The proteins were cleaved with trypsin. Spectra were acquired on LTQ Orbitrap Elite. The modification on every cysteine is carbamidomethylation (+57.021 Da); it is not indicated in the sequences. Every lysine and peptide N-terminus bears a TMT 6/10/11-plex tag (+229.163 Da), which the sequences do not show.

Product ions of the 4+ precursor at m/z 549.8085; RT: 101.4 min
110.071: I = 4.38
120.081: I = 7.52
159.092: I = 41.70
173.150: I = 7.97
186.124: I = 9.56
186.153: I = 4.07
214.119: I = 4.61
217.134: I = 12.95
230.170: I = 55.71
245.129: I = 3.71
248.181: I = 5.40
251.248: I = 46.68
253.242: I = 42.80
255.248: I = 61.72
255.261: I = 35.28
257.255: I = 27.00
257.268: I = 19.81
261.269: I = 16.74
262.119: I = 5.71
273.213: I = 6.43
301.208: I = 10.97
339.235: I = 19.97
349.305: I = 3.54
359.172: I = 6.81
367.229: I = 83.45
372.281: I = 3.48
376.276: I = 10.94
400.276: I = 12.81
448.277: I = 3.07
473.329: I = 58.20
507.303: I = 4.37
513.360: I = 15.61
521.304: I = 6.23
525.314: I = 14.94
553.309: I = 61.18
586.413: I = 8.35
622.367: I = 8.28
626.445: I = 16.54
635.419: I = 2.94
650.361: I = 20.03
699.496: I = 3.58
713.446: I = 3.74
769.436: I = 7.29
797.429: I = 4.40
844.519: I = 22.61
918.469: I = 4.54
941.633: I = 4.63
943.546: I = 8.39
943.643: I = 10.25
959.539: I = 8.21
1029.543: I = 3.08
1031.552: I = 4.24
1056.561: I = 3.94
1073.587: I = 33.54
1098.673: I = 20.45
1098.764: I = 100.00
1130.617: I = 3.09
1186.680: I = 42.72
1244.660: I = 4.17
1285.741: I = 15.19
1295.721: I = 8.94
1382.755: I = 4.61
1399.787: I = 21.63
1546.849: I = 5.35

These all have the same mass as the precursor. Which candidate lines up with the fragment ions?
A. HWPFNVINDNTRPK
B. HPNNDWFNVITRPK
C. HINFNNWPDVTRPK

HWPFNVINDNTRPK, candidate A. b and y ions that find a matching peak: 13 for A, 3 for B and 3 for C.

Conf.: 99%
What each peak is: 110.071 imm H, 120.081 imm F, 159.092 imm W, 186.124 NV-28 internal, 214.119 NV internal, 217.134 PF-28 internal, 230.170 tag ion, 245.129 PF internal, 262.119 FN internal, 339.235 a1, 359.172 PFN internal, 367.229 b1, 376.276 y1, 473.329 y2, 525.314 a2, 553.309 b2, 622.367 a3, 650.361 b3, 713.446 y4-17, 769.436 a4, 797.429 b4, 844.519 y5, 959.539 y6, 1056.561 y7-17, 1073.587 y7, 1186.680 y8, 1285.741 y9, 1382.755 y10-17, 1399.787 y10, 1546.849 y11